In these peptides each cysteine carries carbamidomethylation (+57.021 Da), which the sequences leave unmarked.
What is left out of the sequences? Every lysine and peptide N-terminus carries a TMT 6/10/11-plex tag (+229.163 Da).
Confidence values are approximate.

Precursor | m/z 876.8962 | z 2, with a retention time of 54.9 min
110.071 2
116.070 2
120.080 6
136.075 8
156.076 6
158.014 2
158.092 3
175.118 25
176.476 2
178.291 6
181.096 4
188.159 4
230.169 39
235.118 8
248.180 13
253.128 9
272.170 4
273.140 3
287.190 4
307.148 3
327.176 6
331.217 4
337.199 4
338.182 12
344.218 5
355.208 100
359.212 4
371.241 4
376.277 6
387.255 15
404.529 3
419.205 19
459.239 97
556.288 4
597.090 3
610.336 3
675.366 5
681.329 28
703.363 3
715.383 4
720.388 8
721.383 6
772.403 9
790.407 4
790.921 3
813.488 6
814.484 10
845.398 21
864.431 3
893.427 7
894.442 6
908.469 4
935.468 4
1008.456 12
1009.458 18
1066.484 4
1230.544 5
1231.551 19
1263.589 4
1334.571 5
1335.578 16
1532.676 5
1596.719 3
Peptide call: GGDPFW(kyn)DGPGDPM(ox)R, 80% / GGDPFW(kyn)DGPGDP(ox)MR, 10%
Same sequence; the site is what is uncertain.
Measured neutral mass: 1751.778 Da
Fragment matches (top candidate):
110.071 2 unknown
116.070 2 unknown
120.080 6 imm(F)
136.075 8 unknown
156.076 6 unknown
158.014 2 unknown
158.092 3 y1-NH3
175.118 25 y1
176.476 2 unknown
178.291 6 unknown
181.096 4 unknown
188.159 4 unknown
230.169 39 intact tag
235.118 8 unknown
248.180 13 unknown
253.128 9 unknown
272.170 4 unknown
273.140 3 unknown
287.190 4 b1
307.148 3 unknown
327.176 6 unknown
331.217 4 unknown
337.199 4 unknown
338.182 12 unknown
344.218 5 b2
355.208 100 y3-CH4SO
359.212 4 unknown
371.241 4 unknown
376.277 6 unknown
387.255 15 unknown
404.529 3 unknown
419.205 19 y3
459.239 97 b3
556.288 4 b4
597.090 3 unknown
610.336 3 unknown
675.366 5 a5
681.329 28 y7-CH4SO
703.363 3 b5
715.383 4 unknown
720.388 8 unknown
721.383 6 unknown
772.403 9 unknown
790.407 4 unknown
790.921 3 unknown
813.488 6 unknown
814.484 10 unknown
845.398 21 unknown
864.431 3 unknown
893.427 7 b6
894.442 6 unknown
908.469 4 unknown
935.468 4 unknown
1008.456 12 b7
1009.458 18 unknown
1066.484 4 unknown
1230.544 5 y11-CH4SO
1231.551 19 unknown
1263.589 4 unknown
1334.571 5 b11
1335.578 16 unknown
1532.676 5 unknown
1596.719 3 unknown

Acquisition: The study covers Homo sapiens and Mus musculus. Experimental condition: method: TMT isobaric labelling, high pH reversed-phase fractionation, nanoLC-MS/MS DDA; fraction: fraction 7. Enzyme: trypsin. The fragments were produced by HCD.